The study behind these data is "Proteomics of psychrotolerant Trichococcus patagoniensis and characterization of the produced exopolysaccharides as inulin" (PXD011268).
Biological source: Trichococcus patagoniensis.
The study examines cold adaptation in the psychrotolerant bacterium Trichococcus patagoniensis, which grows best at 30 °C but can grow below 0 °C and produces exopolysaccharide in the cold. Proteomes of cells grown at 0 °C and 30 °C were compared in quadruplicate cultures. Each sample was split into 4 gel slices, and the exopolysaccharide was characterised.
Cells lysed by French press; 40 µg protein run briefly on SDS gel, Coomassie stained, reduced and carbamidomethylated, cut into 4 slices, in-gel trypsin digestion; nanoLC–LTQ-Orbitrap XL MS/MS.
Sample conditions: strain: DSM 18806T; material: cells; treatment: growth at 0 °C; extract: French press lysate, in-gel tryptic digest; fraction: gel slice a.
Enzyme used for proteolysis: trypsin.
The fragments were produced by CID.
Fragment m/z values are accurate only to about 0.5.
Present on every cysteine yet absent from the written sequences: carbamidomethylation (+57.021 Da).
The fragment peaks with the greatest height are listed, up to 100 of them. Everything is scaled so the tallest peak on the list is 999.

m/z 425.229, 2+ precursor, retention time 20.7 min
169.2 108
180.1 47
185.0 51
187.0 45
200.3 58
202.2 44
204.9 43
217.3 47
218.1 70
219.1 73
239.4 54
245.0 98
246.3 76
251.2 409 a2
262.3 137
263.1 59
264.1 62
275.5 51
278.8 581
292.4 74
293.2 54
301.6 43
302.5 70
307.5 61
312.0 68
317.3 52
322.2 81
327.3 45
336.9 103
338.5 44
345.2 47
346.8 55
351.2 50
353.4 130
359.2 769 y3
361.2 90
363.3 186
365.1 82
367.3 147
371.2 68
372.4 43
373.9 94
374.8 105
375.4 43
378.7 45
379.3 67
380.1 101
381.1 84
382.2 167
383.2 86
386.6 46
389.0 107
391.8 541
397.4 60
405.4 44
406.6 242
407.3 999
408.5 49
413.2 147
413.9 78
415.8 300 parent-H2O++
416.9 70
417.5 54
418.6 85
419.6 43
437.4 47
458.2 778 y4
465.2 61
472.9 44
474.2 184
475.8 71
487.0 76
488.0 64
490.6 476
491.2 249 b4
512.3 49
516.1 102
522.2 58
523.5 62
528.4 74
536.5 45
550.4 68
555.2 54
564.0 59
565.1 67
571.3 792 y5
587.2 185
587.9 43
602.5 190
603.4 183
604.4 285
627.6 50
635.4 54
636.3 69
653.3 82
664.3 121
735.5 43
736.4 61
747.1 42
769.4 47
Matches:
- DYIVPSR 85%
- DYLVPSR 5%
Modifications: none; Theoretical neutral mass: 848.4392 Da; Bond coverage: 3 of 6; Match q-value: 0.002; Species: Trichococcus patagoniensis; Neutral mass: 848.443 Da; Order not shown by the fragments: D1-Y2, P5-R7